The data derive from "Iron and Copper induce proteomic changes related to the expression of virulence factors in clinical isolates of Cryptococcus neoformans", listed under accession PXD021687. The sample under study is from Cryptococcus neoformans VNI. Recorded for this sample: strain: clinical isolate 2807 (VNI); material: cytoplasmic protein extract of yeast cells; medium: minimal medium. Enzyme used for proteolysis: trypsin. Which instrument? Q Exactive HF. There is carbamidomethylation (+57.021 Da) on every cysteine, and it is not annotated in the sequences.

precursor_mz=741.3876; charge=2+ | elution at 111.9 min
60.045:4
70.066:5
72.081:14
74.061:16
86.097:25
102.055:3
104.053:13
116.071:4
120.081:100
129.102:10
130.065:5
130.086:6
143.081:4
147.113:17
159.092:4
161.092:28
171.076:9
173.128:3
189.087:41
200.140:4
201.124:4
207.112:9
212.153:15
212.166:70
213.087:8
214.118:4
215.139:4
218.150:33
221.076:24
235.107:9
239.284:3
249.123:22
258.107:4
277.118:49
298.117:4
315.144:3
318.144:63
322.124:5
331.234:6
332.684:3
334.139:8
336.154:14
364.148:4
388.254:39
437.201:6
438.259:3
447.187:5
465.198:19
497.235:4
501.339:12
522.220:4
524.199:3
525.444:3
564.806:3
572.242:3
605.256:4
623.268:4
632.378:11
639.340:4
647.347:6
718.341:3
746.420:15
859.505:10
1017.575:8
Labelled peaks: 147.113 y1 +K, 218.150 y2 +A, 331.234 y3 +L, 388.254 y4 +G, 501.339 y5 +L, 632.378 y6 +M, 746.420 y7 +N, 859.505 y8 +L, 1017.575 y10 +GT, 647.347 y12++ +FE, 189.087 b2 +TS, 336.154 b3 +F, 465.198 b4 +E, 522.220 b5 +G, 623.268 b6 +T, 129.102 y1-H2O, 130.086 y1-NH3, 200.140 y2-H2O, 201.124 y2-NH3, 564.806 y11-H2O++, 171.076 b2-H2O, 318.144 b3-H2O, 447.187 b4-H2O, 605.256 b6-H2O, 718.341 b7-H2O, 74.061 a1, 161.092 a2, 437.201 a4, 207.112 int. SF-CO, 215.139 int. TL, 235.107 int. SF, 249.123 int. FE-CO, 277.118 int. FE, 334.139 int. FEG, 364.148 int. SFE, 60.045 immonium S, 86.097 immonium L/I, 102.055 immonium E, 104.053 immonium M, 120.081 immonium F
Peptide call: TSFEGTLNMLGLAK [99%]
PTMs: none
Chemical formula: C65H108N16O21S
Theoretical neutral mass: 1480.7596 Da
Explained intensity: 76%
From protein: UDP-glucuronic acid decarboxylase 1 (CNAG_03322, J9VQK9)
Protein positions: 177-190
Neutral mass: 1480.761 Da
Order taken from the database: T1-S2